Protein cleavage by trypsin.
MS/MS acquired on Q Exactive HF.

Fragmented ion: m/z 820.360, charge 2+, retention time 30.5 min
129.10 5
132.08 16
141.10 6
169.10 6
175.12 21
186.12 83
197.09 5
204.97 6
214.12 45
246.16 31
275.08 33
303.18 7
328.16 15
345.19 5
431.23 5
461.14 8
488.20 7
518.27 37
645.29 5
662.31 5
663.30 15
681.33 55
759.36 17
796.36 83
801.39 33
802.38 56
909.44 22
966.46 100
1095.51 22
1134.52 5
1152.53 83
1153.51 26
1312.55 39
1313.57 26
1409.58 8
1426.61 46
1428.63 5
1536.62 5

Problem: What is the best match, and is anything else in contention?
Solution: NVNC[Carbamidomethyl]GEGIDYSQQR
Confidence in the match: firm

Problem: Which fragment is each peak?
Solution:
m/z 175.12: y1
m/z 303.18: y2
m/z 431.23: y3
m/z 518.27: y4
m/z 681.33: y5
m/z 796.36: y6
m/z 909.44: y7
m/z 966.46: y8
m/z 1095.51: y9
m/z 1152.53: y10
m/z 1312.55: y11
m/z 1426.61: y12
m/z 214.12: b2
m/z 328.16: b3
m/z 488.20: b4
m/z 1134.52: y10-H2O
m/z 1409.58: y12-NH3
m/z 197.09: b2-NH3
m/z 186.12: a2
m/z 275.08: NC[Carbamidomethyl] internal
m/z 461.14: NC[Carbamidomethyl]GE internal

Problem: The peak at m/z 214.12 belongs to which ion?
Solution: That's b2 at m/z 214.12, in other words the first 2 residues (NV), charge 1+.

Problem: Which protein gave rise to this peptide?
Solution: Uncharacterized protein (103315511, A0A7M7H7Z3), residues 203 to 216.

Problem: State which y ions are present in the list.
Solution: y1, y2, y3, y4, y5, y6, y7, y8, y9, y10, y11 and y12.